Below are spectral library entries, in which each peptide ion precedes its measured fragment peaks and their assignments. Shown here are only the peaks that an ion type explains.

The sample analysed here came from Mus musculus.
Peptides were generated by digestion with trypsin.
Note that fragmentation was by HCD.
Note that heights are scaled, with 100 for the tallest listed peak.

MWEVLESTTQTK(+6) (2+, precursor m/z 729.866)
101.07/3 imm Q|102.06/5 imm E|104.05/40 imm M|135.12/17 y1-H2O|136.11/13 y1-NH3
153.13/16 y1|159.09/40 imm W|189.09/4 int ST|201.12/9 int EV-CO|212.10/4 int TQ-H2O
215.14/5 int LE-CO|229.12/9 int EV|230.11/9 int TQ|243.13/11 int LE|254.18/16 y2
290.13/100 a2|316.13/17 int WE|318.13/75 b2|342.20/8 int EVL|364.23/4 y3-H2O
365.21/16 y3-NH3|382.24/5 y3|415.20/4 int WEV|447.17/32 b3|465.28/5 y4-H2O
483.29/16 y4|584.34/12 y5|671.37/18 y6|782.40/5 y7-H2O|800.41/18 y7
913.50/31 y8|1012.56/20 y9|1141.60/14 y10
Estimated confidence: 99%

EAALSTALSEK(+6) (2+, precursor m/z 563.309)
102.06/15 a1|135.12/17 y1-H2O|136.11/7 y1-NH3|143.08/4 int AA|153.13/24 y1
157.13/32 int AL-CO|171.08/10 int ST-H2O|173.09/67 a2|173.13/7 int LS-CO|183.08/27 b2-H2O
183.11/7 int LS-H2O|185.13/16 int AL|189.09/6 int ST|201.09/57 b2|201.12/14 int LS
217.08/5 int SE|242.11/24 int STA-H2O|254.11/19 b3-H2O|254.15/4 int ALS-H2O|260.12/17 int STA
264.17/15 y2-H2O|272.12/29 b3|272.16/9 int ALS|282.18/14 y2|286.18/4 int TAL
351.20/4 y3-H2O|367.20/9 b4-H2O|369.21/59 y3|373.21/12 int ALST|454.23/5 b5-H2O
464.28/3 y4-H2O|482.29/27 y4|553.33/22 y5|636.36/3 y6-H2O|654.38/33 y6
723.40/9 y7-H2O|741.41/100 y7|836.48/4 y8-H2O|854.49/25 y8|925.53/19 y9
Estimated confidence: 99%